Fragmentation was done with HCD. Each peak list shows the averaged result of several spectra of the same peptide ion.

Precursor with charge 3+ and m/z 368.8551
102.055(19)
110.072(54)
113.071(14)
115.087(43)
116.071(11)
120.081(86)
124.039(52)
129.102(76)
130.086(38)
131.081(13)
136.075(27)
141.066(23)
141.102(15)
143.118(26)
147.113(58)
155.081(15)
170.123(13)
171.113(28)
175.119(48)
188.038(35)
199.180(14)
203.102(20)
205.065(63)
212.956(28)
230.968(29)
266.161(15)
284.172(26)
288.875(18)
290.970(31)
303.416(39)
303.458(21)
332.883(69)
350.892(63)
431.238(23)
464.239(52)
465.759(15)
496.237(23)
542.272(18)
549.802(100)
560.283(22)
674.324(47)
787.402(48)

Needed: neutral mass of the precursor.
With 1.00728 as the proton mass, (m/z − 1.00728) × 3 = 1103.543 Da.

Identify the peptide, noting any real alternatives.
LGM[Oxidation]INEFHK (prob. 0.99)

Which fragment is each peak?
m/z 147.113: y1
m/z 284.172: y2
m/z 560.283: y4
m/z 496.237: y8^2+
m/z 171.113: b2
m/z 431.238: b4
m/z 674.324: b6
m/z 129.102: y1-H2O
m/z 130.086: y1-NH3
m/z 266.161: y2-H2O
m/z 542.272: y4-H2O
m/z 464.239: y8-CH4SO^2+
m/z 143.118: a2
m/z 102.055: immonium E
m/z 110.072: immonium H
m/z 120.081: immonium F

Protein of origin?
[Ribosomal protein uS5]-alanine N-acetyltransferase (rimJ, P0A948), residues 63 to 71.

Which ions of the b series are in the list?
b2, b4 and b6.

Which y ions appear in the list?
y1, y2, y4 and y8.